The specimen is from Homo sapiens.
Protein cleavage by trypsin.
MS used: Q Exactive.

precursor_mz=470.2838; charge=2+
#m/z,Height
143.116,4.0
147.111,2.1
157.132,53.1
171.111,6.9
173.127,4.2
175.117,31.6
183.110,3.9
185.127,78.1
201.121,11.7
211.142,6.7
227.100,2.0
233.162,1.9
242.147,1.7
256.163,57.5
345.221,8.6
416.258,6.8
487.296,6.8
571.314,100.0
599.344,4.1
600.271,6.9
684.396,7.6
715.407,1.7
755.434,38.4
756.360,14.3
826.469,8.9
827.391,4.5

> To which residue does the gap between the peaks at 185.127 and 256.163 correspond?
With a residue mass of 71.037, alanine (A) matches the gap of 71.036.

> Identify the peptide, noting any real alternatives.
{"LAALPQ[Deamidated]GLR": 0.98}

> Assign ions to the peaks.
143.116 (internal GL-CO), 157.132 (a2), 171.111 (internal GL), 175.117 (y1), 185.127 (b2), 211.142 (internal LP), 227.100 (internal PQ[Deamidated]), 256.163 (b3), 345.221 (y3), 571.314 (y5), 684.396 (y6), 755.434 (y7), 826.469 (y8)